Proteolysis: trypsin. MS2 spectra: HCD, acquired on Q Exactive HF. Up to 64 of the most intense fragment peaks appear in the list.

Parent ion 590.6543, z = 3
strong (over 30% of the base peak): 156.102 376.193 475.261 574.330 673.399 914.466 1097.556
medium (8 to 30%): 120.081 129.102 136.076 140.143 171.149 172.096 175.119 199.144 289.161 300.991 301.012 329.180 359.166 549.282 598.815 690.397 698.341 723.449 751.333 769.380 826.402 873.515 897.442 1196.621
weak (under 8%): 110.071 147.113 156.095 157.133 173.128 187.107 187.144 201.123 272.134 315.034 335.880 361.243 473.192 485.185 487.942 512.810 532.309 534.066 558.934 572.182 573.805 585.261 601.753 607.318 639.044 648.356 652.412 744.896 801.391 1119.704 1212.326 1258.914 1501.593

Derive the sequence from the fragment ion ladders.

The uncharged mass of the precursor at m/z 590.6543 (3+) is 1768.941 Da.

With water plus a proton (19.018) as the starting point, the y ladder from the C-terminus reads:
y1 175.119: +156.101 = R
y ion 289.161: +114.042 = tentatively N, or G + G
y ion 376.193: +87.032 = S
y ion 475.261: +99.068 = V
y ion 574.330: +99.069 = V
y ion 673.399: +99.069 = V
y ion 873.515: +200.116 = a gap that fits L/I + S, or T + V (order open)
Gap between the last y ion and the whole peptide (MH+): 896.43 = an unassigned stretch

In the b series, reading runs from the N-terminus and begins at a proton (1.007):
b ion 359.166: +358.159 = an unassigned stretch
b ion 585.261: +226.095 = a gap that fits E + P (order open)
b ion 698.341: +113.080 = L/I
b ion 769.380: +71.039 = A
b ion 826.402: +57.022 = G
b ion 897.442: +71.040 = A
b ion 1097.556: +200.114 = a gap that fits L/I + S, or T + V (order open)
b ion 1196.621: +99.065 = V

These steps get as far as <gap 358.159><gap 226.095>LAGA<gap 200.114>VVVS<gap 114.042>R, leaving the gaps open. L stands for leucine or isoleucine, which have the same mass.

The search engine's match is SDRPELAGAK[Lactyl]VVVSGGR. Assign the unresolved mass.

358.159 = SDR (calculated 358.160)
226.095 = PE (calculated 226.095)
200.114 = K[Lactyl] (calculated 200.116)
114.042 = GG (calculated 114.043)
Its calculated mass is 1768.943 Da, and the precursor gives 1768.941.

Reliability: 0.90
Fragment ions:
- y1, 175.119
- y3, 289.161
- y4, 376.193
- y5, 475.261
- y6, 574.330
- y7, 673.399
- y8, 873.515
- b3, 359.166
- b5, 585.261
- b6, 698.341
- b7, 769.380
- b8, 826.402
- b9, 897.442
- b10, 1097.556
- b10^2, 549.282
- b11, 1196.621
- b11^2, 598.815
- b12^2, 648.356
- y3-17, 272.134
- internal VV-28, 171.149
- internal VS, 187.107
- internal VV, 199.144
- internal GAK[Lactyl], 329.180